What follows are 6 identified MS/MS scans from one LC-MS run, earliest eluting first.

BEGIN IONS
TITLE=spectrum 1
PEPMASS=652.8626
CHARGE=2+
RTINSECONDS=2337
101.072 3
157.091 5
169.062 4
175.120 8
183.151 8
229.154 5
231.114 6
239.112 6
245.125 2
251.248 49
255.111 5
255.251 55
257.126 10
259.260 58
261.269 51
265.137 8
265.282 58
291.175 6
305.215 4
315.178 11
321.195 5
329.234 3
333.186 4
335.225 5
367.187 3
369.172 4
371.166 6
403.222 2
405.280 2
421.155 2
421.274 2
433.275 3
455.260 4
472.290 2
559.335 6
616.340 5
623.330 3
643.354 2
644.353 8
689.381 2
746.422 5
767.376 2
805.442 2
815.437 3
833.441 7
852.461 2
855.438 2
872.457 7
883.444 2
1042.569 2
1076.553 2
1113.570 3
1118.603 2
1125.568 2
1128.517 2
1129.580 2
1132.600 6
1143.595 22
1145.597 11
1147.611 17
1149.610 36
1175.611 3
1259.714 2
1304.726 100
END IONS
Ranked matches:
#1 [+304.2071]-QQQGSPLSR [good, 90%]
Identified fragments: 1304.726 precursor, 175.120 y1, 644.353 precursor-NH3 2+, 833.441 b5, 872.457 y8, 746.422 b4, 616.340 y6, 455.260 y4-NH3, 305.215 intact tag, 101.072 Imm-Q, 433.275 b1, 815.437 b5-H2O, 1113.570 b8-NH3, 472.290 y4, 245.125 y2-NH3, 855.438 y8-NH3, 689.381 b3, 405.280 a1

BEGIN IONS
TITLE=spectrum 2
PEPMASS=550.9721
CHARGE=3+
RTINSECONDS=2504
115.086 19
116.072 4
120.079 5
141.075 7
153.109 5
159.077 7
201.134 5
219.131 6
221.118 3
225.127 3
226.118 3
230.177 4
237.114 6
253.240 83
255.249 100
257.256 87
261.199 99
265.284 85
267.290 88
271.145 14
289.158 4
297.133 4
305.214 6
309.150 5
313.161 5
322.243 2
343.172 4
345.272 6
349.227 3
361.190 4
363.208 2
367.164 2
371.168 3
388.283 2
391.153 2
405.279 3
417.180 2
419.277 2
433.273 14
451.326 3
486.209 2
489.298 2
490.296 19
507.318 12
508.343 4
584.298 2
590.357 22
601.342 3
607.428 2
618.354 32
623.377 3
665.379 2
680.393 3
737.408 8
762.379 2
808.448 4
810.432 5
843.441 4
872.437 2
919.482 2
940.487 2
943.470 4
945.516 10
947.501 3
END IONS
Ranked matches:
#1 [+304.2071]-QGQPQAGGDGK[+304.2071] [good, 90%]
Identified fragments: 618.354 b3, 590.357 a3, 490.296 b2, 433.273 b1, 737.408 y5, 305.214 intact tag, 508.343 y2, 808.448 y6, 623.377 y3, 680.393 y4, 405.279 a1, 451.326 y1, 919.482 y7-NH3

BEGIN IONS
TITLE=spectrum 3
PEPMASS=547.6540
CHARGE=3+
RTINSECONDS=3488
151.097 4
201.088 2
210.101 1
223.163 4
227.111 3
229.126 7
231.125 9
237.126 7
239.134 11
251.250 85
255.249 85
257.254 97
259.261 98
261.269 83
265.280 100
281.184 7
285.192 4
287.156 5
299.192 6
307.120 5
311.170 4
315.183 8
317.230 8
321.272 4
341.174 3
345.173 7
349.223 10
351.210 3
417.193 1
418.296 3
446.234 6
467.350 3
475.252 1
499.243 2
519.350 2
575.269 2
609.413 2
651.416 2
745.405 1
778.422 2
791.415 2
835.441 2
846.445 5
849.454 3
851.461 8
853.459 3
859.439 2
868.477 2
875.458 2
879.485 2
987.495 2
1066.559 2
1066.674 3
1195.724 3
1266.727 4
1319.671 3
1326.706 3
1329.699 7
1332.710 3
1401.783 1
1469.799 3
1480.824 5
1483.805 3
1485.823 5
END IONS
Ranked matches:
#1 [+304.2071]-ITDK[+304.2071]EAAER [good, 90%]
Identified fragments: 446.234 y4, 1195.724 b5, 418.296 b1, 1066.674 b4, 519.350 b2, 575.269 y5

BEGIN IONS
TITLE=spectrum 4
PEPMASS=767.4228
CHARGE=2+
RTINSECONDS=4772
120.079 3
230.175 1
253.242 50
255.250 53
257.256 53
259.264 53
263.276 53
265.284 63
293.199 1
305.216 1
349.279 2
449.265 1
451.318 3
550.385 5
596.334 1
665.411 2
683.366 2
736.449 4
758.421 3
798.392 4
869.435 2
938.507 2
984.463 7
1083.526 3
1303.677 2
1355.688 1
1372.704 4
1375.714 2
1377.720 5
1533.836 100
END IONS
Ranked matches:
#1 [+304.2071]-GSFSDADVK[+304.2071] [good, 90%]
Identified fragments: 1533.836 precursor, 984.463 b7, 550.385 y2, 798.392 b5, 736.449 y4, 1083.526 b8, 451.318 y1, 120.079 Imm-F, 758.421 precursor-H2O 2+, 869.435 b6, 683.366 b4, 938.507 y6, 665.411 y3, 596.334 b3, 449.265 b2

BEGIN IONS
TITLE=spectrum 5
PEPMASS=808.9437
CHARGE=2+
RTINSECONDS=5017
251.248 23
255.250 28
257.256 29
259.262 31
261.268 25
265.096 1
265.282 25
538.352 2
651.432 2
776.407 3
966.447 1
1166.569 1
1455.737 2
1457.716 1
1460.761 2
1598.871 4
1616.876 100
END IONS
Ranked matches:
#1 [+304.2071]-SGEC[+57.0215]IDISK[+304.2071] [good, 90%]
Identified fragments: 1616.876 precursor, 538.352 y2, 651.432 y3, 1166.569 b8, 966.447 b6

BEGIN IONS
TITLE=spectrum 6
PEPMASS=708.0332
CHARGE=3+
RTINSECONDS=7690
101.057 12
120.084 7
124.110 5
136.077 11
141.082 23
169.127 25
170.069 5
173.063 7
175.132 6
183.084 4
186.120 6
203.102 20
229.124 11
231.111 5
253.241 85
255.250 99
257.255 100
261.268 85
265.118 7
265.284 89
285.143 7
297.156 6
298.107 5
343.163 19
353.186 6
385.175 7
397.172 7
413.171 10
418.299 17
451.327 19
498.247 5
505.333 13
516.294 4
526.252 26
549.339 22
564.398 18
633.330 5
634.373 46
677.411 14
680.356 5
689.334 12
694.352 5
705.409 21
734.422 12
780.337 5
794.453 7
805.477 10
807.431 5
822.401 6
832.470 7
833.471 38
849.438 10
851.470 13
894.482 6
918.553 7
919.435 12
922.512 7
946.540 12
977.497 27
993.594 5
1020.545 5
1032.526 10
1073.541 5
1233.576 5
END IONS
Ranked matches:
#1 [+304.2071]-LMQGDQILMVNGEDVR [good, 90%]
Identified fragments: 977.497 b6, 549.339 b2, 418.299 b1, 677.411 b3, 734.422 b4, 689.334 y6, 919.435 y8, 1032.526 y9, 849.438 b5, 1073.541 b7-NH3

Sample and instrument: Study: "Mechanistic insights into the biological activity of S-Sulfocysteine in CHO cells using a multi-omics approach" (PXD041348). Organism: Cricetulus griseus. The enzyme used for digestion was trypsin. These spectra were measured on timsTOF Pro.